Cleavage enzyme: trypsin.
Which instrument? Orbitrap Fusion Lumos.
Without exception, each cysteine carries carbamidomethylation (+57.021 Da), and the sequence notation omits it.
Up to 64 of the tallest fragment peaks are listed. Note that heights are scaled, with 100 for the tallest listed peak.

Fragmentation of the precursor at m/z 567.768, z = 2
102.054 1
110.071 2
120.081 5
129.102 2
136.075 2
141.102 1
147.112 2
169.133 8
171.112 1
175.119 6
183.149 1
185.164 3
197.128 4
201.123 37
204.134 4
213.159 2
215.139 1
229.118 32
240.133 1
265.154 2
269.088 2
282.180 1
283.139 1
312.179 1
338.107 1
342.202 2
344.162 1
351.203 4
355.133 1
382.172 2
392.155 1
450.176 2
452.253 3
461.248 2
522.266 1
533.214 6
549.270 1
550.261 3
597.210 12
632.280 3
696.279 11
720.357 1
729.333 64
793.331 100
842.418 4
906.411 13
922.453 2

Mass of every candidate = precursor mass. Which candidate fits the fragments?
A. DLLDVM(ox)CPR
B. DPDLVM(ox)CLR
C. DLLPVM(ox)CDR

C, which is DLLPVM(ox)CDR. Matched b and y ions: 5 for A, 2 for B and 8 for C.

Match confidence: 99%
What each peak is: internal PV-CO (169.133), y1 (175.119), internal PV (197.128), a2 (201.123), b2 (229.118), b3 (342.202), internal PVM(ox) (344.162), y3 (450.176), y4-CH4SO (533.214), y4 (597.210), y5-CH4SO (632.280), y5 (696.279), y6-CH4SO (729.333), y6 (793.331), y7-CH4SO (842.418), y7 (906.411)